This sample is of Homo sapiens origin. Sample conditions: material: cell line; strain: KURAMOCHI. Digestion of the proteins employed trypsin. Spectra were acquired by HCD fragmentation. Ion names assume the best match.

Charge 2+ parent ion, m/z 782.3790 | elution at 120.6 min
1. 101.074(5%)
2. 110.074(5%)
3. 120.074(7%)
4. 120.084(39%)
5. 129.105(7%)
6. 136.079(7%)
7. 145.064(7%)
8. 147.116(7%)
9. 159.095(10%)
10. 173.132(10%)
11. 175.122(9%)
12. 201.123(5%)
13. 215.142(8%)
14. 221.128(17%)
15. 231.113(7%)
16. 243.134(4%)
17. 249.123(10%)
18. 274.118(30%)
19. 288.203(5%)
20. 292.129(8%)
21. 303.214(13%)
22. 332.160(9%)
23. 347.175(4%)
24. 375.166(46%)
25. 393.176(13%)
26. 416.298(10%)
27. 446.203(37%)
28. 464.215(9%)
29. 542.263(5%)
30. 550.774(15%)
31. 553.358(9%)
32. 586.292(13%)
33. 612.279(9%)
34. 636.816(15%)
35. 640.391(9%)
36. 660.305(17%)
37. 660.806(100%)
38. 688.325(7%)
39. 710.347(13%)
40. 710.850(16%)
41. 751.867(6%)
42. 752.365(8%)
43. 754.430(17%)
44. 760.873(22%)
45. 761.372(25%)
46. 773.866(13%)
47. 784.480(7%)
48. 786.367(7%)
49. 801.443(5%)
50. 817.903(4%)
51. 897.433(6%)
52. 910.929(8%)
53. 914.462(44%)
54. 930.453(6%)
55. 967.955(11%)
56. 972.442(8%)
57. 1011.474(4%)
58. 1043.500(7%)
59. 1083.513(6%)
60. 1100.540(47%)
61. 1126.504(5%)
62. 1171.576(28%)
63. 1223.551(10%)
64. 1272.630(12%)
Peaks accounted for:
- internal-FT-CO, 221.128
- internal-FT-H2O, 231.113
- internal-FT, 249.123
- b2-H2O, 274.118
- b2, 292.129
- y2, 303.214
- b3-H2O, 375.166
- b3, 393.176
- y3, 416.298
- b4-H2O, 446.203
- b4, 464.215
- y8-NH3 2+, 542.263
- y8 2+, 550.774
- y4, 553.358
- y9 2+, 586.292
- y10 2+, 636.816
- y5, 640.391
- y11 2+, 710.347
- y11 2+ M+1, 710.850
- y6, 754.430
- prec-NH3 2+, 773.866
- y7-NH3, 897.433
- y7, 914.462
- y8-NH3, 1083.513
- y8, 1100.540
- y9, 1171.576
- y10, 1272.630
Shortlist:
1. (carb)-TFTAWC(cam)NSHLRK 99%
Mods: carbamylation on the N-terminus and carbamidomethylation on C6
Chemical formula: C68H102N22O19S
Calculated mass: 1562.7412 Da
Error: +1.4 ppm
Intensity explained: 53%
Bond coverage: 10 of 11
Neutral mass: 1562.743 Da
Stretches of unproven order: R11-K12